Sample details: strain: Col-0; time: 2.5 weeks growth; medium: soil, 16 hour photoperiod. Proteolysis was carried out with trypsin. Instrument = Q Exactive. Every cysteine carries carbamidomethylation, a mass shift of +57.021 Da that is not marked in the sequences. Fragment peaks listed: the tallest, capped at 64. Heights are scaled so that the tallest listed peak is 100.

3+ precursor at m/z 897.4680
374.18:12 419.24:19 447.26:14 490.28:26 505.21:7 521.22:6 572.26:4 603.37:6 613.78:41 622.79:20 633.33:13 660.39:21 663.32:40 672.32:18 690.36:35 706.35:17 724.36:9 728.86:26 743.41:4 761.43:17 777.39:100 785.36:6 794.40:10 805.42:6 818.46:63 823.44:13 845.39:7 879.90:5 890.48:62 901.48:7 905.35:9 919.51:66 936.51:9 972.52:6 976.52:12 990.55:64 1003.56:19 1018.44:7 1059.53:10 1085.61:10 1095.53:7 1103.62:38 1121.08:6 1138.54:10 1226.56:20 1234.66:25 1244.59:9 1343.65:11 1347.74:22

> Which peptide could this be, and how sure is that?
EMLM(+15.99)PKDPNATVIMLATGTGIAPFR [good, 90%] or EM(+15.99)LMPKDPNATVIMLATGTGIAPFR [speculative, 5%]

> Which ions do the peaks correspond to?
374.18,b3
419.24,y3
490.28,y4
521.22,b4
572.26,b10^2
603.37,y5
613.78,b11-18^2
622.79,b11^2
660.39,y6
663.32,b12-18^2
672.32,b12^2
728.86,b13^2
743.41,y7-18
761.43,y7
794.40,b14^2
818.46,y8
901.48,y9-18
919.51,y9
972.52,y10-18
990.55,y10
1085.61,y21^2
1103.62,y11
1226.56,b11-18
1234.66,y12
1244.59,b11
1343.65,b12
1347.74,y13